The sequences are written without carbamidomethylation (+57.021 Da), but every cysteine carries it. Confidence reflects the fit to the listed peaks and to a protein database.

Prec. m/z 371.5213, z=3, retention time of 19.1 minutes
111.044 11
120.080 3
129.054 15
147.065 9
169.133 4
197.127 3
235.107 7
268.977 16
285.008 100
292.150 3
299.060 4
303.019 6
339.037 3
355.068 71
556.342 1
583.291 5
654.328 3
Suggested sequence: DFPVAPHSSR, 60%
Precursor neutral mass: 1111.542 Da
Annotated peaks:
  120.080 imm F
  235.107 a2
  292.150 y5^2+
  583.291 y5
  654.328 y6

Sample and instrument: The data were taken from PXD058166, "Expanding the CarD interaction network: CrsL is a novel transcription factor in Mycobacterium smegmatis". In terms of species, the sample is from Mycolicibacterium smegmatis. FLAG pull-downs were used to find interaction partners of the essential transcription factor CarD and of ApeB in Mycobacterium smegmatis. Eluates from CarD-FLAG, ApeB-FLAG and untagged wild-type strains were analysed at exponential and stationary growth phase, one run each. Sample details: material: cells; genotype: wild type (untagged); time: stationary phase (24 h); medium: Middlebrook 7H9 with 0.2% glycerol and 0.05% Tween 80; extract: anti-FLAG immunoprecipitation eluate. Digestion enzyme: trypsin. Note that the data were acquired on Orbitrap Fusion Lumos with HCD fragmentation.